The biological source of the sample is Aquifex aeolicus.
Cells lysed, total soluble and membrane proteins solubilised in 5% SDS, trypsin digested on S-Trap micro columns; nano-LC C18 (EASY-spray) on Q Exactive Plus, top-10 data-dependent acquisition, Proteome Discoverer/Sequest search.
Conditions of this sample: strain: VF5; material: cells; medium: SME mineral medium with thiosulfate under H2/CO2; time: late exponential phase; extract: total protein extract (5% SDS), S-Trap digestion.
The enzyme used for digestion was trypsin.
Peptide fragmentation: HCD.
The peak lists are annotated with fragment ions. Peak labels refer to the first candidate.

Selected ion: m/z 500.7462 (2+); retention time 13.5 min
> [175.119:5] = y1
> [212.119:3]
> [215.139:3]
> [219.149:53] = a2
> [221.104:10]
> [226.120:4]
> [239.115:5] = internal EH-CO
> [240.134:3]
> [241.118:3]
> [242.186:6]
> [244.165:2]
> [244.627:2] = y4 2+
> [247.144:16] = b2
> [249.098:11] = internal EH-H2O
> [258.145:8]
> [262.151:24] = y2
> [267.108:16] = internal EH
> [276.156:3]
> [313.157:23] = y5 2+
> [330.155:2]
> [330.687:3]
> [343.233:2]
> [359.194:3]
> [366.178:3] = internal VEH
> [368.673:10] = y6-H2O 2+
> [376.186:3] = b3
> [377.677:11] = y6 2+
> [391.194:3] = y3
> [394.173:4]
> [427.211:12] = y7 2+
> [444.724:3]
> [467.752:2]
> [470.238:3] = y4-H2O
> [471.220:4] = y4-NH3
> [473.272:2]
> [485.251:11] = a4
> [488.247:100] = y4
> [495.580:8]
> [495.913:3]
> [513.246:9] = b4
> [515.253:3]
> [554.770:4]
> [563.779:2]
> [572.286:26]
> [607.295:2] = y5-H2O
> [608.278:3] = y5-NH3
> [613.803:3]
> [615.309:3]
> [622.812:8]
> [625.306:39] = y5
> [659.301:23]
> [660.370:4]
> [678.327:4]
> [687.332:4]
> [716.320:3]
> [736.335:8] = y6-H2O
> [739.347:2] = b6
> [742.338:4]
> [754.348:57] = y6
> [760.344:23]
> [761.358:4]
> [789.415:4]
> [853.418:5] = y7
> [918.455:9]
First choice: FVEHPESR
Assignment confidence: 0.99
Modifications: none
Elemental formula: C44H65N13O14
Theoretical neutral mass: 999.4774 Da
Error: +0.5 ppm
Matched intensity: 68%
Bonds covered: 7 of 7
From protein: Triosephosphate isomerase (tpiA, O66686)
Location: 28-35
Protein's organism: Aquifex aeolicus
Probable second peptide in the scan: KETPQEEVREEK [z=3] - b2 258.145, y2 276.156, b3 359.194, y5 660.370, y6 789.415, y7 918.455